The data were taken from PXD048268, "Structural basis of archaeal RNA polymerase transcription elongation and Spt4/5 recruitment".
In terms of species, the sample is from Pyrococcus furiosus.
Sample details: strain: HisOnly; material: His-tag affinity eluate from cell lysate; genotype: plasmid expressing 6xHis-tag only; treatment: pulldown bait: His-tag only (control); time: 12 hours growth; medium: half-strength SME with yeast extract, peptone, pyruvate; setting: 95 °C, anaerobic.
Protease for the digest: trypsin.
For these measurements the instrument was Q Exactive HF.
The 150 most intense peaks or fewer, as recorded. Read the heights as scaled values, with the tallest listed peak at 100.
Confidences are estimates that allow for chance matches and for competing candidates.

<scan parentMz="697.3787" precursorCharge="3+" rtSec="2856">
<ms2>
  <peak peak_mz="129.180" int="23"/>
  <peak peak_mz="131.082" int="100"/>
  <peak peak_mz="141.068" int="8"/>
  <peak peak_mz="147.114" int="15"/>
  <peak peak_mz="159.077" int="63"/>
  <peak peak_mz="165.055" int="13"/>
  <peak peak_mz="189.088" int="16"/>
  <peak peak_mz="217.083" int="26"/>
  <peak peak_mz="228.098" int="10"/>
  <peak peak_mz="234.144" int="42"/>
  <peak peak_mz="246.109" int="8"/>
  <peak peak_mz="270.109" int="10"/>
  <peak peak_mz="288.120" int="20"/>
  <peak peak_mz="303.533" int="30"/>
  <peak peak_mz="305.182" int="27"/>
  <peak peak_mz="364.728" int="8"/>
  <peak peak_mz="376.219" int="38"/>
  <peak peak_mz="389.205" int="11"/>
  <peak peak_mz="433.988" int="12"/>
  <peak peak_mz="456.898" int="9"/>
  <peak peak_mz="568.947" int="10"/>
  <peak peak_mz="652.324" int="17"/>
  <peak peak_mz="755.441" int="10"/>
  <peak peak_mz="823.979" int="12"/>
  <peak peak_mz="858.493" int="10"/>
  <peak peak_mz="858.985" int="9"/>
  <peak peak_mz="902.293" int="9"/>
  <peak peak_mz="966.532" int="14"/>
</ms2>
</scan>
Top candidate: SASEAAIM[Oxidation]ILRIDDVIAASK
Match confidence: strong
Elemental formula: C89H156N24O31S | Mass error: +2.6 ppm | Cleavages seen: 7 of 19 | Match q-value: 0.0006 | Source protein: Thermosome subunit (PFDSM3638_09940, A0A5C0XS07) | Position in protein: 507-526 | Protein's organism: Pyrococcus furiosus | Precursor neutral mass: 2089.114 Da | Order not fixed by the main ion series: S1-A2, A5-I16
Matched peaks:
147.114  y1
234.144  y2
305.182  y3
376.219  y4
858.493  y16++
966.532  y18++
159.077  b2
246.109  b3
141.068  b2-H2O
228.098  b3-H2O
131.082  a2
189.088  int. SE-CO
217.083  int. SE
270.109  int. ASE-H2O
288.120  int. ASE